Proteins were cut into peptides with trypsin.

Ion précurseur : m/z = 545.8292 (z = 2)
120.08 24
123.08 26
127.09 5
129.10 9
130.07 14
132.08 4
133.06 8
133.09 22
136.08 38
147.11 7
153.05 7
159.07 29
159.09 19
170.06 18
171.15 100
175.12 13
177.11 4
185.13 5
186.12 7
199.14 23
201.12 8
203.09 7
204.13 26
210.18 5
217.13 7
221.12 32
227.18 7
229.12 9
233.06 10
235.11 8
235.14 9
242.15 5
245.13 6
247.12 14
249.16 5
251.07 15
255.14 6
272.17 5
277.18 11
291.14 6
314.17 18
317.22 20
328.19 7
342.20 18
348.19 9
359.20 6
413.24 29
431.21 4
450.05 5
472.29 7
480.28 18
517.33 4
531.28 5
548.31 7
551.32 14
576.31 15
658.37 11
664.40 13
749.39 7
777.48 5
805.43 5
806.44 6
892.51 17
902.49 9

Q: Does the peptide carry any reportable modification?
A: None.

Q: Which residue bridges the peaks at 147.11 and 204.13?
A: Delta = 57.02; match: glycine (G) (residue mass 57.02).

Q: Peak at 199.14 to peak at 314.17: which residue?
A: That is a gap of 115.03, so it matches aspartate (D) (residue mass 115.03).

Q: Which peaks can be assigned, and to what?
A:
| m/z | ion |
|---|---|
| 129.10 | y1-H2O+ |
| 136.08 | imm Y |
| 147.11 | y1+ |
| 171.15 | a2+ |
| 186.12 | y2-H2O+ |
| 199.14 | b2+ |
| 204.13 | y2+ |
| 314.17 | b3+ |
| 317.22 | y3+ |
| 328.19 | internal VDL |
| 342.20 | internal DLL |
| 348.19 | internal LAY |
| 413.24 | internal DLLA |
| 480.28 | y4+ |
| 551.32 | y5+ |
| 664.40 | y6+ |
| 777.48 | y7+ |
| 892.51 | y8+ |

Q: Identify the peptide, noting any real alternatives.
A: VVDLLAYIGK
Confidence: near certain
Also possible: -

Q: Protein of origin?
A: Glyceraldehyde 3-phosphate dehydrogenase catalytic domain-containing protein (PTSG_11670, F2TY42, Salpingoeca rosetta), residues 107 to 116.